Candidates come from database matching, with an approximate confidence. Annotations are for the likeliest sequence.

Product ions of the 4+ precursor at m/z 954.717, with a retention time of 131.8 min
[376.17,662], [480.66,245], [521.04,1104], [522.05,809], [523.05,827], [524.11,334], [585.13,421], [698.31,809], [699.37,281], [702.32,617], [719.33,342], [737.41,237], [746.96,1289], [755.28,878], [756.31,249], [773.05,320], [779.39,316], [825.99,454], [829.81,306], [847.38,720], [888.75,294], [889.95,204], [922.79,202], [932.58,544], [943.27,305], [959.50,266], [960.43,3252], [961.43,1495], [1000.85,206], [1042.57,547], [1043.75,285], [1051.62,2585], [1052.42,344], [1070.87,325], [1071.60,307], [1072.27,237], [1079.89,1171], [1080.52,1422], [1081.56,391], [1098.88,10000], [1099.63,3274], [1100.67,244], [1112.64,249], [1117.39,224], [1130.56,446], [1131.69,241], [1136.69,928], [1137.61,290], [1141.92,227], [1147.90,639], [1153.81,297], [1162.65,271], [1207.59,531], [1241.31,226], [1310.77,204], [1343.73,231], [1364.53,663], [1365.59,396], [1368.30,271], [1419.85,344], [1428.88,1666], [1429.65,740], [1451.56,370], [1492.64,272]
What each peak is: {"y1": 376.17, "y11": 1492.64, "y11^2": 746.96, "y18^2": 1051.62, "y19^2": 1079.89, "y20^2": 1136.69, "y24^2": 1343.73, "y26^2": 1428.88, "b5": 719.33, "b7": 847.38, "b8": 960.43, "b10": 1130.56, "b23^2": 1162.65, "b27^2": 1368.30, "b8 M+1": 961.43, "b10 M+1": 1131.69}
Interpretation: [TMT6plex]-GFP[Oxidation]GDAGLP[Oxidation]GPP[Oxidation]GFLGPP[Oxidation]GP[Oxidation]AGTP[Oxidation]GQIDC[Carbamidomethyl]DTDVK[TMT6plex]
Certainty: 0.15
Could also be: [TMT6plex]-GFP[Oxidation]GDAGLP[Oxidation]GPP[Oxidation]GFLGP[Oxidation]P[Oxidation]GPAGTP[Oxidation]GQIDC[Carbamidomethyl]DTDVK[TMT6plex] [0.15]; another sequence or form [0.70]
Same sequence; the site is what is uncertain.

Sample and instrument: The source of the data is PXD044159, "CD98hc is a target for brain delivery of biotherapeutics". The sample under study is from Homo sapiens. The digesting enzyme was trypsin. Mass spectrometer Orbitrap Fusion, fragmentation CID. Expect fragment mass errors of up to 0.5 m/z.